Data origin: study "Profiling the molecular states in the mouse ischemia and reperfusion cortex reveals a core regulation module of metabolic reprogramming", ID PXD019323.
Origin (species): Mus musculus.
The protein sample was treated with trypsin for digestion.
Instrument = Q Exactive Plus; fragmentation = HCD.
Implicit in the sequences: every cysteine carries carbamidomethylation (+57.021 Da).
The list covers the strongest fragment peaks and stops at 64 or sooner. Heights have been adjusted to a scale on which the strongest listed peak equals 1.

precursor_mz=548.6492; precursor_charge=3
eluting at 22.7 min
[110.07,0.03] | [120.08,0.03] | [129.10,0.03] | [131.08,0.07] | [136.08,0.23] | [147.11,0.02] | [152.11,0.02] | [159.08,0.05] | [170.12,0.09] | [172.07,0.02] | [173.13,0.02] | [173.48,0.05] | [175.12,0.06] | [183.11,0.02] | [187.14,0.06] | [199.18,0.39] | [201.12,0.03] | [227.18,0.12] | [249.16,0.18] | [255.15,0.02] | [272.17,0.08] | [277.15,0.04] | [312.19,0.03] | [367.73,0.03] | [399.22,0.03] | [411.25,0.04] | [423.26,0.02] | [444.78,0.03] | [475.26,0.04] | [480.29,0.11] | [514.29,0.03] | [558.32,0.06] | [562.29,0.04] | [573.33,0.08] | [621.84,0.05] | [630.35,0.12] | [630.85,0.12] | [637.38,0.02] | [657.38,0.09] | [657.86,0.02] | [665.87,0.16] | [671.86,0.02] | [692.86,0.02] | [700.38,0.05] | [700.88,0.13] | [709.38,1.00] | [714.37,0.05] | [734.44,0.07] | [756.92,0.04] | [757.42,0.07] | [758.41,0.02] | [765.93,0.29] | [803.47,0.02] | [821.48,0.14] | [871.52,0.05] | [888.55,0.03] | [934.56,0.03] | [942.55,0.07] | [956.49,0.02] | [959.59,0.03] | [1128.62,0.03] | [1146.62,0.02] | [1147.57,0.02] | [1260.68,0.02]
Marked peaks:
175.12,y1
272.17,y2
888.55,y6
444.78,y6(2+)
959.59,y7
480.29,y7(2+)
573.33,y9(2+)
630.35,y10(2+)
665.87,y11(2+)
709.38,y12(2+)
765.93,y13(2+)
227.18,b2
255.15,y2-NH3
411.25,y3-NH3
558.32,y4-NH3
657.38,y5-NH3
871.52,y6-NH3
942.55,y7-NH3
1128.62,y9-NH3
621.84,y10-NH3(2+)
700.38,y12-H2O(2+)
700.88,y12-NH3(2+)
756.92,y13-H2O(2+)
757.42,y13-NH3(2+)
199.18,a2
131.08,SA-CO internal
159.08,SA internal
172.07,NG internal
173.13,LS-CO internal
183.11,LS-H2O internal
201.12,LS internal
514.29,EAK[hydroxyisobutyryl]V internal
120.08,imm F
630.85,y10(2+) isotope
Possible sequences:
  ILSANGEAK[hydroxyisobutyryl]VFRPR [90%]
Modified residues: hydroxyisobutyrylation on K9
Elemental formula: C73H122N22O21
Calculated monoisotopic mass: 1642.9155 Da
Matched intensity: 72%
Backbone bonds with an ion: 9 of 13
Protein: Plasma membrane calcium-transporting ATPase 1 (Atp2b1, G5E829)
Observed mass: 1642.926 Da